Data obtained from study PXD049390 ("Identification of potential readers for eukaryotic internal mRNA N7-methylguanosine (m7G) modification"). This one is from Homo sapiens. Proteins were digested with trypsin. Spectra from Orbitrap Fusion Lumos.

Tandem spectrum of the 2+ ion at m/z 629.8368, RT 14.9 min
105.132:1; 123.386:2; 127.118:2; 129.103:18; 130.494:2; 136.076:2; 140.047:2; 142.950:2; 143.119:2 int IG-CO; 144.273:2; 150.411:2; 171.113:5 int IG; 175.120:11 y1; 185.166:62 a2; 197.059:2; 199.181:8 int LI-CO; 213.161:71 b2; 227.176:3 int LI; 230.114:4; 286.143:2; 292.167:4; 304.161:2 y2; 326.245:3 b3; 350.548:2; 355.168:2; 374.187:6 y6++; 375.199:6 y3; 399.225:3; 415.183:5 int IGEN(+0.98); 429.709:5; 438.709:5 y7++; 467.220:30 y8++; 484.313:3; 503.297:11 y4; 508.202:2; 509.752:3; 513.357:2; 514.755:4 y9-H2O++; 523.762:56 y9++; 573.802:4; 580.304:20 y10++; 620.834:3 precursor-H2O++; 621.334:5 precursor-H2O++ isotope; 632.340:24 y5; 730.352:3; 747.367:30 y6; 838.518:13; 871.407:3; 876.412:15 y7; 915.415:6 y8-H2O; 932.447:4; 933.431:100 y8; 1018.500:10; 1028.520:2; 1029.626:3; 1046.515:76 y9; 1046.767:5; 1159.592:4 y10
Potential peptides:
1. VLIGEN(+0.98)EKAER | firm, 99%
Chemical formula: C53H91N15O20 | Theoretical neutral mass: 1257.6565 Da | Mass error: +2.0 ppm | Explained intensity: 84% | Cleavages seen: 10 of 10 | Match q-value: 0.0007 | Species: Homo sapiens | Measured neutral mass: 1257.659 Da